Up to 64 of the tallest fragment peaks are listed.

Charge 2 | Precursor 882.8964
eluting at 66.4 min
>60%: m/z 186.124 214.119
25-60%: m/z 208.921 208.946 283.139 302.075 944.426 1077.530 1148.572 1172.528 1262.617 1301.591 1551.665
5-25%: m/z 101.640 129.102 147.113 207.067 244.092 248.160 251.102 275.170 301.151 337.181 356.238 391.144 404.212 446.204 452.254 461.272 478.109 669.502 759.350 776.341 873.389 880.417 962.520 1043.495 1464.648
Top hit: NVSYEEVANM[Oxidation]AHEGAK
Assignment confidence: confident
Elemental formula: C73H113N21O28S | Cleavages seen: 11 of 15 | Stretches of unproven order: N1-V2, M10-H12, G14-A15
Annotated peaks: y1-18 at 129.102, y1 at 147.113, a2 at 186.124, b2 at 214.119, internal-SY at 251.102, y3 at 275.170, b3-18 at 283.139, b3 at 301.151, y4 at 404.212, b4-18 at 446.204, y7 at 759.350, y14^2+ at 776.341, y8 at 873.389, y9 at 944.426, y10 at 1043.495, y11 at 1172.528, y12 at 1301.591, y13 at 1464.648, y14 at 1551.665

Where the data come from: Proteolytic enzyme: trypsin. Fragmentation was carried out by HCD, with Q Exactive HF as the instrument.